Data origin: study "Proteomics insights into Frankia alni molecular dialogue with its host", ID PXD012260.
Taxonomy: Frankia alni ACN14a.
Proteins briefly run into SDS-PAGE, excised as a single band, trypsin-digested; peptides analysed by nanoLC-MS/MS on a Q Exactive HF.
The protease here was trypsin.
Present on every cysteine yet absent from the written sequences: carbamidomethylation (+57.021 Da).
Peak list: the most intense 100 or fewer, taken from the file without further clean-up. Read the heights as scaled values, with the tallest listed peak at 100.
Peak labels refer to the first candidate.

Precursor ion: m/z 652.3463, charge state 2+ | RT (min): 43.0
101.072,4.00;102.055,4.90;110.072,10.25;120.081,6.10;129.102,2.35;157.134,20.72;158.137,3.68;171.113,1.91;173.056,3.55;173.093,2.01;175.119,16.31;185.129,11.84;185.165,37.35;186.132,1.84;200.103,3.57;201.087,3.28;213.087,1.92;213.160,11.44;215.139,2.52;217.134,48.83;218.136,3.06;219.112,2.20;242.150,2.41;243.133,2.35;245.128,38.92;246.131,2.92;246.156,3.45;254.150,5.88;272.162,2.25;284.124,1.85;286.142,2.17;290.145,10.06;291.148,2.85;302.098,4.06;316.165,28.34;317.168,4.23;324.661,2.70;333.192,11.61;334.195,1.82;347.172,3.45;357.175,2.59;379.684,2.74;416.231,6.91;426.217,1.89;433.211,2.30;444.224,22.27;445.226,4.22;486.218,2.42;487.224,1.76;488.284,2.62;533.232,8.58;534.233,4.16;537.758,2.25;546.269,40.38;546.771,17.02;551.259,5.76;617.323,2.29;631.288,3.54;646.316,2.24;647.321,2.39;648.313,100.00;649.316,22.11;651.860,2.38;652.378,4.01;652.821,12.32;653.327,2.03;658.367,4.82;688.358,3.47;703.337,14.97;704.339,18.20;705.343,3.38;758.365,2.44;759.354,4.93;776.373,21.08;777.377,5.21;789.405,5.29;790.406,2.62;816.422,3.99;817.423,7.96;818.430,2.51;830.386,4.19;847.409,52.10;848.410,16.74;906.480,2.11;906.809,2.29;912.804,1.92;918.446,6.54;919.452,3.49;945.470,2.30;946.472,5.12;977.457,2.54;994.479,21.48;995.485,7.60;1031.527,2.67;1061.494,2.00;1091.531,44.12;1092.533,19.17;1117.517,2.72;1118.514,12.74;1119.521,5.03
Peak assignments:
- Imm-Q, 101.07
- Imm-F, 120.08
- y1, 175.12
- a2, 185.17
- int(AQ), 200.10
- b2, 213.16
- int(PF-CO), 217.13
- int(PF-CO) isotope, 218.14
- int(FA), 219.11
- int(PF), 245.13
- int(PF) isotope, 246.13
- int(PFA), 316.17
- int(PFA) isotope, 317.17
- y6++, 324.66
- int(FAQ), 347.17
- y7-H2O++, 379.68
- int(PFAQ), 444.22
- int(PFAQ) isotope, 445.23
- y10-NH3++, 537.76
- y10++, 546.27
- y10++ isotope, 546.77
- y5, 551.26
- y6-NH3, 631.29
- y6, 648.31
- y6 isotope, 649.32
- y7-H2O, 758.37
- y7, 776.37
- y7 isotope, 777.38
- y8-NH3, 830.39
- y8, 847.41
- y8 isotope, 848.41
- y9-NH3, 977.46
- y9, 994.48
- y9 isotope, 995.49
- y10, 1091.53
- y10 isotope, 1092.53
Interpretation: VIPFAQPGSMTR - secure
Elemental formula: C58H94N16O16S; Share of listed intensity explained: 68%; Cleavages seen: 7 of 11; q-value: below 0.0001; Measured neutral mass: 1302.678 Da